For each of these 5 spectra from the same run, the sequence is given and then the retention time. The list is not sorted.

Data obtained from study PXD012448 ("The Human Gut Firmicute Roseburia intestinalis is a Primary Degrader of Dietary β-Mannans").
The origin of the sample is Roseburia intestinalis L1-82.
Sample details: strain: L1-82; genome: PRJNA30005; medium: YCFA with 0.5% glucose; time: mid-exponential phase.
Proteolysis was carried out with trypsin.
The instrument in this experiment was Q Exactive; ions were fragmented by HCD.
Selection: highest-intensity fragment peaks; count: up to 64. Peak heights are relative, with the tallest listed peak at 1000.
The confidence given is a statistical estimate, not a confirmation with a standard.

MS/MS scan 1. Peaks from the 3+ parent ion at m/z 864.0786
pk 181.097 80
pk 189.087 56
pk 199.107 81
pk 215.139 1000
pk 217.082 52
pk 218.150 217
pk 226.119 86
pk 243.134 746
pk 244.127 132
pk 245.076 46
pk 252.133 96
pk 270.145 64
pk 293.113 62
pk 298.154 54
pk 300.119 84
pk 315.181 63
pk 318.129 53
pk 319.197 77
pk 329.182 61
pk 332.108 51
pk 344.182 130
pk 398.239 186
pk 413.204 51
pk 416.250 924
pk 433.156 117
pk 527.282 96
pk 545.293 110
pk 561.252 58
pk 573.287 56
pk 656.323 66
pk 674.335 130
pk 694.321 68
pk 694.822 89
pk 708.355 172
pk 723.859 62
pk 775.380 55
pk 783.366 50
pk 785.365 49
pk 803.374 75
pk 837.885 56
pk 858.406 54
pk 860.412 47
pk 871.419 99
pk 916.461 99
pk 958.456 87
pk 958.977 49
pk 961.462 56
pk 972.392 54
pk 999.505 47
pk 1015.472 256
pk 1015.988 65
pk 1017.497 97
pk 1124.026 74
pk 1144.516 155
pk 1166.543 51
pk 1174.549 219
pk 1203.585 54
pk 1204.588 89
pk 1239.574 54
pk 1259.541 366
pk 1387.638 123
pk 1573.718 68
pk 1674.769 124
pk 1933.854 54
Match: LETSEDKITWKDEGSYYEPTAK
Confidence: 0.99
Assignments: 181.097 [PT-H2O internal], 189.087 [TS internal], 199.107 [PT internal], 215.139 [a2], 217.082 [SE internal], 218.150 [y2], 243.134 [b2], 244.127 [DK internal], 245.076 [ED internal], 252.133 [PTA-H2O internal], 270.145 [PTA internal], 293.113 [YE internal], 300.119 [ETS-H2O internal], 315.181 [WK internal], 318.129 [ETS internal], 319.197 [y3], 332.108 [SED internal], 344.182 [b3], 398.239 [y4-H2O], 413.204 [b4-H2O], 416.250 [y4], 433.156 [TSED internal], 527.282 [y5-H2O], 545.293 [y5], 694.321 [y12++], 694.822 [y12++ isotope], 708.355 [y6], 723.859 [b12++], 775.380 [a7], 783.366 [y20+++], 785.365 [b7-H2O], 803.374 [b7], 837.885 [y14++], 858.406 [precursor-NH3+++], 860.412 [b15++], 871.419 [y7], 916.461 [b8], 958.456 [y8], 999.505 [b9-H2O], 1015.472 [y9], 1015.988 [y17++], 1124.026 [y19++], 1144.516 [y10], 1174.549 [y20++], 1203.585 [b10], 1259.541 [y11], 1387.638 [y12], 1573.718 [y13], 1674.769 [y14]
tR = 23.4 min

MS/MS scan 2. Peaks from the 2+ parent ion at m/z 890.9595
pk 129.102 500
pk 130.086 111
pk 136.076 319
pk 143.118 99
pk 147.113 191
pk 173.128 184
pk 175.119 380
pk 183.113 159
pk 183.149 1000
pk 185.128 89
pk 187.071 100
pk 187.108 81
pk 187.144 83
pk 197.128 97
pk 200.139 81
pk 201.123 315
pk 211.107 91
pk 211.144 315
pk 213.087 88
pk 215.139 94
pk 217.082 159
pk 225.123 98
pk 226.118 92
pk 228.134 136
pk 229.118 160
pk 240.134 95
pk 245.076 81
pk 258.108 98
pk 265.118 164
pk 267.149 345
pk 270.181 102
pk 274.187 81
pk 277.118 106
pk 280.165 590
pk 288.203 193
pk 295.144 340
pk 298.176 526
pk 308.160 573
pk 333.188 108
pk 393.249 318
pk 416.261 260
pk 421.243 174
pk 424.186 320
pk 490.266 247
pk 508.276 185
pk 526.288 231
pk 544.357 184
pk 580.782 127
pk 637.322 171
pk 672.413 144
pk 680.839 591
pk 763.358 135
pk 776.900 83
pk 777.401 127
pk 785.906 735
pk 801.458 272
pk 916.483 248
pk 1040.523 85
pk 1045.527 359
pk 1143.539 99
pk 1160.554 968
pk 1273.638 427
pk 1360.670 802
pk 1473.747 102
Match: (pyro)-QVPISLDEDEQKQLR
Confidence: 0.99
Assignments: 173.128 [IS-CO internal], 175.119 [y1], 183.113 [a2], 183.149 [PI-CO internal], 197.128 [VP internal], 201.123 [IS internal], 211.107 [b2], 211.144 [PI internal], 217.082 [DE-CO internal], 229.118 [LD internal], 245.076 [DE internal], 258.108 [EQ internal], 280.165 [a3], 288.203 [y2], 298.176 [PIS internal], 308.160 [b3], 393.249 [a4], 416.261 [y3], 421.243 [b4], 490.266 [b5-H2O], 508.276 [b5], 526.288 [PISLD internal], 544.357 [y4], 580.782 [y9++], 637.322 [y10++], 672.413 [y5], 680.839 [y11++], 776.900 [y13-H2O++], 777.401 [y13-H2O++ isotope], 785.906 [y13++], 801.458 [y6], 916.483 [y7], 1045.527 [y8], 1160.554 [y9], 1273.638 [y10], 1360.670 [y11], 1473.747 [y12]
tR = 36.4 min

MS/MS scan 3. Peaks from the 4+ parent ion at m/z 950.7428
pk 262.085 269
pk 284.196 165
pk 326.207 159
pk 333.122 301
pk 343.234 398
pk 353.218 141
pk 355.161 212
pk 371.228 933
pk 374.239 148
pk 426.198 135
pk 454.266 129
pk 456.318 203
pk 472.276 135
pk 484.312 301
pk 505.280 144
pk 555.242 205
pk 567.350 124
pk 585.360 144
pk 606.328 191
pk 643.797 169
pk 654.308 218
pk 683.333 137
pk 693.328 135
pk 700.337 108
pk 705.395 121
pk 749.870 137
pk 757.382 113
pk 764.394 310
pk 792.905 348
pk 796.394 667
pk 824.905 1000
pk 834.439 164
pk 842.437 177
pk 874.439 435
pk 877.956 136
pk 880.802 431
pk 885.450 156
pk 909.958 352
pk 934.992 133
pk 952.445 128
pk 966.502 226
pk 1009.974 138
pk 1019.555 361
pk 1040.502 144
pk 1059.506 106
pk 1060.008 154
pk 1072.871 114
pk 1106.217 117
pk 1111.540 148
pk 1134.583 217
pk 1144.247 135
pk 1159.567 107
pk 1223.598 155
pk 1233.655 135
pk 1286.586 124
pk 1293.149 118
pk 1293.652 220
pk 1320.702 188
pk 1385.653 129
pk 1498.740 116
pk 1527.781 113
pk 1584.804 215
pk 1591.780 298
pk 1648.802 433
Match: SGIILTSSAQEKPQEAEVIAVGPGGM(ox)VDGKEVTMQVK
Confidence: 0.98
Assignments: 262.085 [GGM(ox) internal], 284.196 [GII internal], 343.234 [a4], 353.218 [b4-H2O], 355.161 [PQE internal], 371.228 [b4], 374.239 [y3], 426.198 [PQEA internal], 456.318 [a5], 484.312 [b5], 505.280 [y4], 555.242 [PQEAE internal], 567.350 [b6-H2O], 585.360 [b6], 606.328 [y5], 654.308 [PQEAEV internal], 705.395 [y6], 764.394 [y15-CH4SO++], 792.905 [y16-CH4SO++], 796.394 [y15++], 824.905 [y16++], 834.439 [y7], 842.437 [y17-CH4SO++], 874.439 [y17++], 877.956 [y18-CH4SO++], 885.450 [b17++], 909.958 [y18++], 966.502 [y19++], 1019.555 [y9], 1106.217 [y32+++], 1134.583 [y10], 1233.655 [y11], 1293.149 [y25++], 1293.652 [y25++ isotope], 1527.781 [y15-CH4SO], 1584.804 [y16-CH4SO], 1591.780 [y15], 1648.802 [y16]
tR = 34.8 min

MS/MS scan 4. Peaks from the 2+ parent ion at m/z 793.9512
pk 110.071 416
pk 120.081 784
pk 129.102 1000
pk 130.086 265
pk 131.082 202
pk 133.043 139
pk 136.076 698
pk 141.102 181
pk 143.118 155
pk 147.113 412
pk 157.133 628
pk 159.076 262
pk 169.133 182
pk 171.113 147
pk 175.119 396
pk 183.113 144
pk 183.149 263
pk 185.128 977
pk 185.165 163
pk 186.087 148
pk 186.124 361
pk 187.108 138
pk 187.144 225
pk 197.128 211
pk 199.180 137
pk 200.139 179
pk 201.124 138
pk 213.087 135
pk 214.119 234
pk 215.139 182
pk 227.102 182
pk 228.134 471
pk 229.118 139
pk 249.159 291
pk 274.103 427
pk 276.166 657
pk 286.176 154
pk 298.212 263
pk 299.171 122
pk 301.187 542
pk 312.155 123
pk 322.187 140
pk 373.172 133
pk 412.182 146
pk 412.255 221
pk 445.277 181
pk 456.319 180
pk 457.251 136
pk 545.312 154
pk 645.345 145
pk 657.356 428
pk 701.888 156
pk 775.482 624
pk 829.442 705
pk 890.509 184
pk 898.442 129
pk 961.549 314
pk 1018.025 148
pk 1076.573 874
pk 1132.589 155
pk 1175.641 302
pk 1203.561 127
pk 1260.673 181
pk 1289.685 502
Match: ALLNVDADYRPVLK
Confidence: 0.99
Assignments: 129.102 [y1-H2O], 130.086 [y1-NH3], 136.076 [imm Y], 147.113 [y1], 157.133 [a2], 185.128 [b2], 298.212 [b3], 412.255 [b4], 456.319 [y4], 645.345 [y11++], 701.888 [y12++], 775.482 [y6], 890.509 [y7], 961.549 [y8], 1076.573 [y9], 1175.641 [y10], 1289.685 [y11]
tR = 33.1 min

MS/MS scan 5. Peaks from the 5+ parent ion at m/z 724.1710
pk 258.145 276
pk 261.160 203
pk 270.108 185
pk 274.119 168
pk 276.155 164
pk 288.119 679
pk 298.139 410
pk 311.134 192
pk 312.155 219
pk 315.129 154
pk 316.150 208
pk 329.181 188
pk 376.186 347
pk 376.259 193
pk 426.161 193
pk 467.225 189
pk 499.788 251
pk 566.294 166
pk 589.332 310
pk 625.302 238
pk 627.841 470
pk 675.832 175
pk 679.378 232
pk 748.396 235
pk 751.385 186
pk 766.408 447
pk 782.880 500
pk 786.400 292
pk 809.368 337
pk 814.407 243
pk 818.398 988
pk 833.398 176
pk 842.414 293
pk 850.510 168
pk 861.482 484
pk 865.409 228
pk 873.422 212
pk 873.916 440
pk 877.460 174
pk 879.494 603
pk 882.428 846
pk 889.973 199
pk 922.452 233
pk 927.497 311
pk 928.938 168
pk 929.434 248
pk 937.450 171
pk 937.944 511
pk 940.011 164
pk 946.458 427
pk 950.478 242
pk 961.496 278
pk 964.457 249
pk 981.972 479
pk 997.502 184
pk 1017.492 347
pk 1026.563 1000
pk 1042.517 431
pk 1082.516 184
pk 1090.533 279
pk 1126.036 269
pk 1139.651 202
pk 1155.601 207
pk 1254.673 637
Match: VLSEHLSLFIDLSEAAQQADVM(ox)IEKEDNAKEK
Confidence: 0.99
Assignments: 258.145 [y2-H2O], 261.160 [LF internal], 270.108 [SEA-H2O internal], 276.155 [y2], 288.119 [SEA internal], 298.139 [DLS-H2O internal], 315.129 [QAD internal], 316.150 [DLS internal], 329.181 [AKE internal], 376.186 [FID internal], 467.225 [LSEH internal], 566.294 [b5], 589.332 [y5], 627.841 [b11++], 675.832 [y11++], 679.378 [b6], 748.396 [b7-H2O], 766.408 [b7], 782.880 [y13++], 786.400 [y14-CH4SO++], 818.398 [y14++], 833.398 [y7], 861.482 [b8-H2O], 873.422 [y15-H2O++], 873.916 [y15-NH3++], 879.494 [b8], 882.428 [y15++], 937.450 [y16-H2O++], 937.944 [y16-NH3++], 946.458 [y16++], 961.496 [y8], 981.972 [y17++], 1017.492 [y18++], 1026.563 [b9], 1090.533 [y9], 1139.651 [b10], 1254.673 [b11]
tR = 48.8 min